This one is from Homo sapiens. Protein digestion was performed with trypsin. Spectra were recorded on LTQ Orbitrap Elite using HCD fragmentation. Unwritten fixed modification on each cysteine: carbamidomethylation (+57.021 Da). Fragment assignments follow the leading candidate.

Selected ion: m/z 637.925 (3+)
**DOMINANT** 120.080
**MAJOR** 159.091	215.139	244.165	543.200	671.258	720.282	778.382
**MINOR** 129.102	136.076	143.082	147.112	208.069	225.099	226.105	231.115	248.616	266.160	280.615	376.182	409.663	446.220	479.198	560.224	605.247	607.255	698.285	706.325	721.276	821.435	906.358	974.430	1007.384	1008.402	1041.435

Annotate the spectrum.
120.080 [imm F], 129.102 [y1-H2O+], 147.112 [y1+], 159.091 [imm W], 225.099 [b2+], 376.182 [y3+], 409.663 [b7++], 479.198 [b5-CH4SO+], 543.200 [b5+], 605.247 [y5+], 607.255 [b6-CH4SO+], 671.258 [b6+], 720.282 [y6+], 906.358 [y7+]

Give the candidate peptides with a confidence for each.
SHNGM[Oxidation]QFSTWDNDNDK
Match probability: 99%

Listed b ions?
b2, b5, b6 and b7.

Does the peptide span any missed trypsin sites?
No missed cleavages.

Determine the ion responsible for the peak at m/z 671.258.
At m/z 671.258: b6+, corresponding to the first 6 residues (SHNGMQ), charge 1+.

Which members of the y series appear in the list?
y1, y3, y5, y6 and y7.